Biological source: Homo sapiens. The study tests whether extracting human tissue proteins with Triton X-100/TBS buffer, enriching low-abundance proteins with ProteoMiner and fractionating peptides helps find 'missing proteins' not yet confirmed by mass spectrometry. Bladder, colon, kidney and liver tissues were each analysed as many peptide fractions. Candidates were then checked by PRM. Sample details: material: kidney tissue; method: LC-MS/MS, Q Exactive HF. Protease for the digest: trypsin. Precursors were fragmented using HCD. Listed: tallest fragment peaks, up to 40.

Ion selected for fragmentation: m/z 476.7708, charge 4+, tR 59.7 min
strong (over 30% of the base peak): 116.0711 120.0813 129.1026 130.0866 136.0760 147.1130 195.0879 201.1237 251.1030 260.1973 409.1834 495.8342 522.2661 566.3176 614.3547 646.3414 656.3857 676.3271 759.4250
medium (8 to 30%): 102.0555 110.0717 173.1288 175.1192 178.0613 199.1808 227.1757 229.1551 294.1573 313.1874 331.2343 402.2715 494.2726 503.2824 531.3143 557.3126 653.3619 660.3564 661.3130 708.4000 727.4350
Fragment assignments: y1 +K at 147.1130, y2 +L at 260.1973, y3 +A at 331.2343, y4 +A at 402.2715, y5 +E at 531.3143, y6 +E at 660.3564, y12^2 at 656.3857, b2 +GH at 195.0879, b3 +V at 294.1573, b4 +D at 409.1834, b5 +I at 522.2661, b11^2 at 566.3176, y1-18 at 129.1026, y1-17 at 130.0866, b11-18^2 at 557.3126, a5 at 494.2726, internal LI-28 at 199.1808, internal LI at 227.1757, imm(E) at 102.0555, imm(H) at 110.0717
Proposed peptide: GHVDIATARPLIEEAALK
Probability: 99%
Molecular formula: C84H142N24O26; Calculated mass: 1903.0527 Da; Error: +0.7 ppm; Taxon: Homo sapiens; Measured neutral mass: 1903.054 Da; Order taken from the database: G1-H2, T7-L11